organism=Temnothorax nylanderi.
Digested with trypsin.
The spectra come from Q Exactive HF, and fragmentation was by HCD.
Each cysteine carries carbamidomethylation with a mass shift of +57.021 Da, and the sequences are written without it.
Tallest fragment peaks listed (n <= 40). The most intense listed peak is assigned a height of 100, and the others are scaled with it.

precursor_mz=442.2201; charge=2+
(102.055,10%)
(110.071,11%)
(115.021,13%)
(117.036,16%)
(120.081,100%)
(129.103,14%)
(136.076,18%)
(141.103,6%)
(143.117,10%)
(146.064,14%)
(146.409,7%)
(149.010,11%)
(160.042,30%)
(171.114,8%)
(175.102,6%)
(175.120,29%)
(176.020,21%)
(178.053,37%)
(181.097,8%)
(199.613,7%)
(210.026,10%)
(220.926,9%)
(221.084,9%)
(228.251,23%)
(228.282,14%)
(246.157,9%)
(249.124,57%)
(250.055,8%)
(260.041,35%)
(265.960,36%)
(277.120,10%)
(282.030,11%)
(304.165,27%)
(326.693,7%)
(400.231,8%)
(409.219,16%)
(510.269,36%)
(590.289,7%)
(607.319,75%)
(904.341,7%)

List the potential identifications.
FEPTYAR
P(correct): 99%

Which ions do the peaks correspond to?
ion	m/z
imm F	120.081
y5	607.319
a2	249.124
y4	510.269
y1	175.120
y5^2	304.165
imm Y	136.076
y3	409.219
imm E	102.055
b2	277.120
y2	246.157